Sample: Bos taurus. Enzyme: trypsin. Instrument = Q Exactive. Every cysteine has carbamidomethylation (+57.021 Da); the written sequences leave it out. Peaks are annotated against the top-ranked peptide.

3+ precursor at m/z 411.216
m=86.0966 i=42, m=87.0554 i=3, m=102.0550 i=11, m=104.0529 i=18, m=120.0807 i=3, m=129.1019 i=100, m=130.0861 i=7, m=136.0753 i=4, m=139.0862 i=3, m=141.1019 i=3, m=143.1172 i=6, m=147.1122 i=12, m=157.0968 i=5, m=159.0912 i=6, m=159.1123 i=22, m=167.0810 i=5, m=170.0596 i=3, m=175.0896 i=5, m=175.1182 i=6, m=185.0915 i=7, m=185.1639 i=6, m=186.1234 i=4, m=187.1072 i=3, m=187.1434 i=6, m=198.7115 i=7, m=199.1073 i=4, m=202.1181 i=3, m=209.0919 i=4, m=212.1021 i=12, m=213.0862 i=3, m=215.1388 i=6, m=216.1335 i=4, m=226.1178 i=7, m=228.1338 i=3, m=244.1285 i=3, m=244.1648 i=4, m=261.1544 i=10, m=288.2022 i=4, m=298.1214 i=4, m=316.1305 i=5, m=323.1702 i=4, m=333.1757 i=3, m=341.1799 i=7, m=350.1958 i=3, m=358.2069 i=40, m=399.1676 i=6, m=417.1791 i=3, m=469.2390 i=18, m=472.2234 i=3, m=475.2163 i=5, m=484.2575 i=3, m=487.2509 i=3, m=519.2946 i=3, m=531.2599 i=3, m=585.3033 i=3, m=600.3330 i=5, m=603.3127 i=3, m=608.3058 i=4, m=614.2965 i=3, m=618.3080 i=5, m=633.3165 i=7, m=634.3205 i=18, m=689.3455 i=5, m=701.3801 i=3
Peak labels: 147.1122: y1, 261.1544: y2, 358.2069: y3, 487.2509: y4, 244.1285: y4++, 600.3330: y5, 701.3801: y6, 216.1335: b2, 157.0968: b3++, 531.2599: b5, 129.1019: y1-H2O, 130.0861: y1-NH3, 341.1799: y3-NH3, 469.2390: y4-H2O, 199.1073: b2-NH3, 614.2965: b6-H2O, 298.1214: internal PSM-H2O, 316.1305: internal PSM, 417.1791: internal PSMT, 86.0966: imm L/I, 87.0554: imm N, 102.0550: imm E, 104.0529: imm M
Interpretation: SKPSMTLEPNK - firm, 99%
Theoretical neutral mass: 1230.6278 Da
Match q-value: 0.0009
Protein match: CD276 antigen (CD276, F1N2H6)
Observed mass: 1230.626 Da
Residues whose order the peaks leave open: S1-K2, S4-M5